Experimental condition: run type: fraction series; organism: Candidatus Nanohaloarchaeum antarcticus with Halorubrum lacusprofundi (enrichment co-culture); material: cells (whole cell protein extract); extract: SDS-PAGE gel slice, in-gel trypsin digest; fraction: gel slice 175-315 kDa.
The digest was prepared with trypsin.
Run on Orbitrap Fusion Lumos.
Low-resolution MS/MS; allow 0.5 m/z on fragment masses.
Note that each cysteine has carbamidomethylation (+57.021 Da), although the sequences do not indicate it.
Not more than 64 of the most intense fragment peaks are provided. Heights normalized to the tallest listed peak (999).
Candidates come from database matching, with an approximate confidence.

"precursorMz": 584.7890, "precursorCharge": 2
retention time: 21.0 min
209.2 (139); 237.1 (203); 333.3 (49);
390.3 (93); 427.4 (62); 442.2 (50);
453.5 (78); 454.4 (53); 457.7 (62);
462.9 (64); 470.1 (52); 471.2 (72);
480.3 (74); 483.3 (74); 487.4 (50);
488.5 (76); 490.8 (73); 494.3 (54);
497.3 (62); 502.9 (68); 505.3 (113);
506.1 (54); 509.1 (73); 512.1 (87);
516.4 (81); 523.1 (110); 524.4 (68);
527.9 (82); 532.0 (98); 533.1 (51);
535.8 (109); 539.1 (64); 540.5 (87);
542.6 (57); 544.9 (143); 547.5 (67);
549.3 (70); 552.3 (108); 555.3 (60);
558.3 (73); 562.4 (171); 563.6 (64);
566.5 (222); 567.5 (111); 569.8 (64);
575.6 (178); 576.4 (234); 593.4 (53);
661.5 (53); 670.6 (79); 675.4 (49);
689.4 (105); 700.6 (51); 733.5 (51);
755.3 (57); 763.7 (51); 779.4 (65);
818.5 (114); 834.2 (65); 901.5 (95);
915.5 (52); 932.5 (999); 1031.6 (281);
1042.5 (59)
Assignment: HVNELADTNR
Match confidence: firm
Could also be: nothing close
Modified residues: none; Elemental formula: C47H77N17O18; Monoisotopic mass: 1167.5632 Da; Precursor mass error: +0.2 ppm; Explained intensity: 38%; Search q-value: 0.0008; Measured neutral mass: 1167.563 Da; Order not fixed by the main ion series: T8-R10
Assigned peaks:
- 390.3: y3
- 505.3: y4
- 689.4: y6
- 818.5: y7
- 932.5: y8
- 1031.6: y9
- 516.4: y9^2
- 237.1: b2
- 480.3: b4
- 593.4: b5
- 779.4: b7
- 558.3: y5-18
- 915.5: y8-17
- 333.3: b3-18
- 209.2: a2